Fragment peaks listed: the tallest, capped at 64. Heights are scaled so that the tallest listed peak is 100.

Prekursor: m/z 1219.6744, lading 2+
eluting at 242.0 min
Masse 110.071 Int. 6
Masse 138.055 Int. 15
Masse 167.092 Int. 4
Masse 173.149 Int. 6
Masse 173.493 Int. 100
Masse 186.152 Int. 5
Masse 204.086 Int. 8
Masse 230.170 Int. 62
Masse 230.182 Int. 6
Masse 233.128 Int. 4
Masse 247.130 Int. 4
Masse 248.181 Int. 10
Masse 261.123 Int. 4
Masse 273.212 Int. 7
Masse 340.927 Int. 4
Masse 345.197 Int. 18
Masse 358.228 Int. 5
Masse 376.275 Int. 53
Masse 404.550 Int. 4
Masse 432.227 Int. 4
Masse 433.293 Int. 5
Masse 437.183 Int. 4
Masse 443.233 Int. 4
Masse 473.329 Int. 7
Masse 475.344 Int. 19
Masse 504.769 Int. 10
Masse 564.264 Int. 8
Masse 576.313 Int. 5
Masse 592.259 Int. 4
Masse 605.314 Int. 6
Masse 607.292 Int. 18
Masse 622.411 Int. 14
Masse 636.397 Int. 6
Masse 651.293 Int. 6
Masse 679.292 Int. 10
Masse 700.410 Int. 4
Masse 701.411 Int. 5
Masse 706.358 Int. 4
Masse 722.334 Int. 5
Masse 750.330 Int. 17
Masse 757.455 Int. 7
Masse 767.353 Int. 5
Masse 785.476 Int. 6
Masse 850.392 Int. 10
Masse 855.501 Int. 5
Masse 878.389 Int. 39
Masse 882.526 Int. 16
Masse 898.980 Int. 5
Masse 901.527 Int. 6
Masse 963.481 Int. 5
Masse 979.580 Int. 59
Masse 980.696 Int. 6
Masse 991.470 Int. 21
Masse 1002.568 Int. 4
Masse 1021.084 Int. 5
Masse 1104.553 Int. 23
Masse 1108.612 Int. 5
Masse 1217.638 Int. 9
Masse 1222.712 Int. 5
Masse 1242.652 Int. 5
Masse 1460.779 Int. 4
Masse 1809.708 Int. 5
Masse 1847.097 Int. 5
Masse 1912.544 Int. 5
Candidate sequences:
#1 [+229.1629]-DSC[+57.0215]SAQILILEPPYFVK[+229.1629] 0.99
Elemental formula: C107[13C]8H182N22[15N]2O31S
Calculated mass: 2437.3333 Da
Error: +0.4 ppm
Explained intensity: 56%
Bonds covered: 15 of 16
Precursor neutral mass: 2437.334 Da
Stretches of unproven order: L10-E11
Matched peaks:
Masse 110.071 Int. 6 = unassigned
Masse 138.055 Int. 15 = unassigned
Masse 167.092 Int. 4 = unassigned
Masse 173.149 Int. 6 = unassigned
Masse 173.493 Int. 100 = unassigned
Masse 186.152 Int. 5 = unassigned
Masse 204.086 Int. 8 = unassigned
Masse 230.170 Int. 62 = tag ion
Masse 230.182 Int. 6 = unassigned
Masse 233.128 Int. 4 = PY-CO internal
Masse 247.130 Int. 4 = unassigned
Masse 248.181 Int. 10 = unassigned
Masse 261.123 Int. 4 = PY internal
Masse 273.212 Int. 7 = unassigned
Masse 340.927 Int. 4 = unassigned
Masse 345.197 Int. 18 = b1
Masse 358.228 Int. 5 = unassigned
Masse 376.275 Int. 53 = y1
Masse 404.550 Int. 4 = unassigned
Masse 432.227 Int. 4 = b2
Masse 433.293 Int. 5 = unassigned
Masse 437.183 Int. 4 = unassigned
Masse 443.233 Int. 4 = unassigned
Masse 473.329 Int. 7 = unassigned
Masse 475.344 Int. 19 = y2
Masse 504.769 Int. 10 = unassigned
Masse 564.264 Int. 8 = a3
Masse 576.313 Int. 5 = unassigned
Masse 592.259 Int. 4 = b3
Masse 605.314 Int. 6 = unassigned
Masse 607.292 Int. 18 = unassigned
Masse 622.411 Int. 14 = y3
Masse 636.397 Int. 6 = unassigned
Masse 651.293 Int. 6 = a4
Masse 679.292 Int. 10 = b4
Masse 700.410 Int. 4 = unassigned
Masse 701.411 Int. 5 = unassigned
Masse 706.358 Int. 4 = unassigned
Masse 722.334 Int. 5 = a5
Masse 750.330 Int. 17 = b5
Masse 757.455 Int. 7 = unassigned
Masse 767.353 Int. 5 = unassigned
Masse 785.476 Int. 6 = y4
Masse 850.392 Int. 10 = a6
Masse 855.501 Int. 5 = unassigned
Masse 878.389 Int. 39 = b6
Masse 882.526 Int. 16 = y5
Masse 898.980 Int. 5 = unassigned
Masse 901.527 Int. 6 = unassigned
Masse 963.481 Int. 5 = a7
Masse 979.580 Int. 59 = y6
Masse 980.696 Int. 6 = unassigned
Masse 991.470 Int. 21 = b7
Masse 1002.568 Int. 4 = unassigned
Masse 1021.084 Int. 5 = unassigned
Masse 1104.553 Int. 23 = b8
Masse 1108.612 Int. 5 = unassigned
Masse 1217.638 Int. 9 = b9
Masse 1222.712 Int. 5 = unassigned
Masse 1242.652 Int. 5 = unassigned
Masse 1460.779 Int. 4 = unassigned
Masse 1809.708 Int. 5 = unassigned
Masse 1847.097 Int. 5 = y14
Masse 1912.544 Int. 5 = unassigned

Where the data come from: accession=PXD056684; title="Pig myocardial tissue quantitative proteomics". Sample: Sus scrofa domesticus. The proteins underwent trypsin digestion. For these measurements the instrument was Orbitrap Fusion and fragmentation was done by HCD.